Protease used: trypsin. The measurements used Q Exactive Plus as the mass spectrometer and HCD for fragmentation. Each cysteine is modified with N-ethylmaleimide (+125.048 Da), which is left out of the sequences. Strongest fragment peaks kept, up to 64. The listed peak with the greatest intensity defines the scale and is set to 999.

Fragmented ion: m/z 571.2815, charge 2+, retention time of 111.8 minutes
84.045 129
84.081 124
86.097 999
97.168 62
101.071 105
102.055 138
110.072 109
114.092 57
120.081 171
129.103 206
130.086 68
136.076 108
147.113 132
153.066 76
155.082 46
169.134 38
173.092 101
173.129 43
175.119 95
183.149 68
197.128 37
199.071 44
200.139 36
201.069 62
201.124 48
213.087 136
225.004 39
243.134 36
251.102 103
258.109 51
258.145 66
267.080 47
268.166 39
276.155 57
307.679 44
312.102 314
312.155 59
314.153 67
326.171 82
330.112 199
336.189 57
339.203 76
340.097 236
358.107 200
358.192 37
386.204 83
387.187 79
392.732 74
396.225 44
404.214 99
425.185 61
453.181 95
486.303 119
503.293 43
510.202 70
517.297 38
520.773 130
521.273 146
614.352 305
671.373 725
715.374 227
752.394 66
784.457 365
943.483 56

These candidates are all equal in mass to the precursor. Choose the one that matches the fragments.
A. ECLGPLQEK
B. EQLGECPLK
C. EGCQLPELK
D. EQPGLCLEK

Best fit: A

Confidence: firm, 99%
Assigned peaks:
84.045  E-H2O immonium
84.081  K-NH3 immonium
86.097  L/I immonium
101.071  Q immonium
102.055  a1
129.103  y1-H2O
130.086  y1-NH3
147.113  y1
155.082  int. GP
258.109  int. QE
258.145  y2-H2O
268.166  int. LGP
276.155  y2
307.679  y5++
330.112  a2
336.189  y6++
339.203  int. PLQ
340.097  b2-H2O
358.107  b2
386.204  y3-H2O
387.187  y3-NH3
392.732  y7++
396.225  int. GPLQ
404.214  y3
453.181  b3-H2O
510.202  b4-H2O
517.297  y4
614.352  y5
671.373  y6
784.457  y7